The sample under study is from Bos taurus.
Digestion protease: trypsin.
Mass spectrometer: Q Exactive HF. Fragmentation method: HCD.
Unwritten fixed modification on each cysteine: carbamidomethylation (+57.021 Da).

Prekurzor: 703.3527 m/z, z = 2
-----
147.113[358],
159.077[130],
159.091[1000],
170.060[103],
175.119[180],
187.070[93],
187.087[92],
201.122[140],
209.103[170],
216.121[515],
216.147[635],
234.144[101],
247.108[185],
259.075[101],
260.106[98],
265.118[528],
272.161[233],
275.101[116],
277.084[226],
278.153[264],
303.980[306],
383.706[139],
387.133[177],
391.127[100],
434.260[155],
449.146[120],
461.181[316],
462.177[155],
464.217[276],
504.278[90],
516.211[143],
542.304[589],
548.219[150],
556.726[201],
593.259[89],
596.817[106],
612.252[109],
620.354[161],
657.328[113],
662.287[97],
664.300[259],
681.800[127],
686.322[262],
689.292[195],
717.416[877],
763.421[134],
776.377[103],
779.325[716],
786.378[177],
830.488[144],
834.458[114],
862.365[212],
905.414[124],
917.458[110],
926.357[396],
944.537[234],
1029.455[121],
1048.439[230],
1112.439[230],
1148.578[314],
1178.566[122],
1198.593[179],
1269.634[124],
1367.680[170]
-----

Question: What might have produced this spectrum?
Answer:
#1 M[+15.9949]ENANIPSVSLSK - near certain

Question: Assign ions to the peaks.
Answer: {"147.113": "y1", "234.144": "y2", "434.260": "y4", "620.354": "y6", "717.416": "y7", "830.488": "y8", "944.537": "y9", "277.084": "b2", "391.127": "b3", "689.292": "b6", "259.075": "b2-H2O"}